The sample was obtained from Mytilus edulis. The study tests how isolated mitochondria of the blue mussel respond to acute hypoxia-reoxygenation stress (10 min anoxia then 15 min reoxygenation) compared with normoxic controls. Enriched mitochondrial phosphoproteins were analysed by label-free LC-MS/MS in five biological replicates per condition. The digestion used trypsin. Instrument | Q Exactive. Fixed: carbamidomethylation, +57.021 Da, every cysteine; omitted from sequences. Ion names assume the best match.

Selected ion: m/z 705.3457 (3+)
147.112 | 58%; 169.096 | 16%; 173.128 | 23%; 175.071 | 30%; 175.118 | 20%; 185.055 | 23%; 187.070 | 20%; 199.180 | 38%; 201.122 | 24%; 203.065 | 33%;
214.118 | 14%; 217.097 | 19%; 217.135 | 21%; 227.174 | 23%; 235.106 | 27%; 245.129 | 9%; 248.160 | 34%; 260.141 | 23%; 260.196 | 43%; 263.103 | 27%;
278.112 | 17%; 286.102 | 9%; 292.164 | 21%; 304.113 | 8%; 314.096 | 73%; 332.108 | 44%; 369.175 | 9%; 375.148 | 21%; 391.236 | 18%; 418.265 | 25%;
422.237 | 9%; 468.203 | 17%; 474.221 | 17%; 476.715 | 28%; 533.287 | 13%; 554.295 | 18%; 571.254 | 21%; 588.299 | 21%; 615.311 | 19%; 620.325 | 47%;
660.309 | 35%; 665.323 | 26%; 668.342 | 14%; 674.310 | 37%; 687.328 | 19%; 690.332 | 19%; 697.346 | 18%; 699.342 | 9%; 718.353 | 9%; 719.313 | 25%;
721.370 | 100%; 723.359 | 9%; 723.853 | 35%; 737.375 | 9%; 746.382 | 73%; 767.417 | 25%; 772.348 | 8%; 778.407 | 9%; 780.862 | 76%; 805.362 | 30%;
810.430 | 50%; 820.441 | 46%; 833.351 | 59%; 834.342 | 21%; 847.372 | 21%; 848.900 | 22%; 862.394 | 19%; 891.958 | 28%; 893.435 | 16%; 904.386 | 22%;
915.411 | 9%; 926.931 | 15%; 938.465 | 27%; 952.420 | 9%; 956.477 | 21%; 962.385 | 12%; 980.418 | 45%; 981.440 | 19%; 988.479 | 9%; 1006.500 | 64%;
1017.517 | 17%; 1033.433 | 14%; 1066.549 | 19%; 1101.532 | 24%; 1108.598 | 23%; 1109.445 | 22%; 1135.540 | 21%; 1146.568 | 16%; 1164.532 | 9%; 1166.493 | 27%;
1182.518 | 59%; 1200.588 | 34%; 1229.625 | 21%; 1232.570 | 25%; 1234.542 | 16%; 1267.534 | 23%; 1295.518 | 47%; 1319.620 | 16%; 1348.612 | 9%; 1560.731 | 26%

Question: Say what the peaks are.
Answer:
m/z 147.112: y1+
m/z 260.196: y2+
m/z 391.236: y3+
m/z 554.295: y4+
m/z 668.342: y5+
m/z 767.417: y6+
m/z 1066.549: y9+
m/z 746.382: y13++
m/z 810.430: y14++
m/z 891.958: y15++
m/z 956.477: y16++
m/z 203.065: b2+
m/z 332.108: b3+
m/z 1234.542: b11+
m/z 674.310: b12++
m/z 723.853: b13++
m/z 1560.731: b14+
m/z 780.862: b14++
m/z 862.394: b15++
m/z 737.375: y13-H2O++
m/z 185.055: b2-H2O+
m/z 314.096: b3-H2O+
m/z 772.348: b14-NH3++
m/z 175.071: a2+
m/z 304.113: a3+
m/z 699.342: precursor-H2O+++

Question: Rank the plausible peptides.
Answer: DSEYKGPRDEGIVNYMIK
Estimated confidence: high
Alternatives: nothing close

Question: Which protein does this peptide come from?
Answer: Protein disulfide-isomerase (MEDL_18638, A0A8S3RB33), residues 239 to 256.

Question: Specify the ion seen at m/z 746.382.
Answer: m/z 746.382: y13++, the last 13 residues (GPRDEGIVNYMIK), charge 2+.

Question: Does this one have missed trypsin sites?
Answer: 2, on the C-terminal side of K5 and R8.

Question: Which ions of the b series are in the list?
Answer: b2, b3, b11, b12, b13, b14 and b15.